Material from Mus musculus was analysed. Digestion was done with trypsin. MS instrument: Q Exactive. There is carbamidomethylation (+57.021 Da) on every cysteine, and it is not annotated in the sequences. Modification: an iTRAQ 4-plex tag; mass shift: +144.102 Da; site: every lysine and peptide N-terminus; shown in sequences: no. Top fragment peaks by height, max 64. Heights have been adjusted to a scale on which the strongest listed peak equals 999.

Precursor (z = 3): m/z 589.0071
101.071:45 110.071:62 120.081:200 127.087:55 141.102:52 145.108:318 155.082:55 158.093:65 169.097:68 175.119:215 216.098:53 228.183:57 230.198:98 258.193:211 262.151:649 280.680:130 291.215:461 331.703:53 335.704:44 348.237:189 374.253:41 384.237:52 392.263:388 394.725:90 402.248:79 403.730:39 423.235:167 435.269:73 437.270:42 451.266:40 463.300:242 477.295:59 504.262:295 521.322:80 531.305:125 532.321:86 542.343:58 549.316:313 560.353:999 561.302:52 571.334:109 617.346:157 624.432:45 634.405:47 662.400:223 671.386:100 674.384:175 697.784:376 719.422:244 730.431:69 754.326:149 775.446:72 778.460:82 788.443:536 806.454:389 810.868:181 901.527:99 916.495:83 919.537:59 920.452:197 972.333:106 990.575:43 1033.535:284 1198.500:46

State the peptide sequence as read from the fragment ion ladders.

Precursor m/z 589.0071 at 3+ works out to 1763.999 Da neutral mass.

y ladder, read from the C-terminal end, beginning with water plus a proton (19.018):
y1 291.215: +272.197 = K(+144.10)
y2 392.263: +101.048 = T
y3 463.300: +71.037 = A
y4 560.353: +97.053 = P
y6 775.446: +215.093 = a gap that could be N + T, or Q + S
From the final y ion to the whole peptide (MH+): 989.56 = a stretch that the mass alone does not identify

b series from the N-terminal end, starting value H+ (1.007):
b1 258.193: +257.186 = L/I with the terminal +144.10
b3 402.248: +144.055 = a gap that could be G + S
b4 549.316: +147.068 = F
b5 662.400: +113.084 = L/I
b6 719.422: +57.022 = G
b7 806.454: +87.032 = S
b8 919.537: +113.083 = L/I
b9 990.575: +71.038 = A

The steps fix L[gap 144.055]FLGSLA[gap 215.093]PATK, where a mass stands for residues that they leave open. I and L are not distinguished.

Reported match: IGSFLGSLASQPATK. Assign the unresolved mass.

Gap 144.055 -> GS (144.053)
Gap 215.093 -> SQ (215.091)
The peptide's calculated mass is 1764.003 Da.

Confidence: high, 99%
Fragment annotation: y4 (560.353), b7-H2O (788.443), y1 (291.215), b7 (806.454), y2 (392.263), intact tag (145.108), b4 (549.316), b6 (719.422), y3 (463.300), b5 (662.400), b1 (258.193), immonium F (120.081), y4^2+ (280.680), b4-H2O (531.305), y5-NH3 (671.386), b8-H2O (901.527), a1 (230.198), a7 (778.460), a4 (521.322), b3 (402.248), y6 (775.446), int. PA (169.097), b8 (919.537), y4-H2O (542.343), int. SQ (216.098), b3-H2O (384.237), int. PA-CO (141.102), a5 (634.405), immonium Q (101.071), y5-H2O^2+ (335.704), b9 (990.575), a3 (374.253)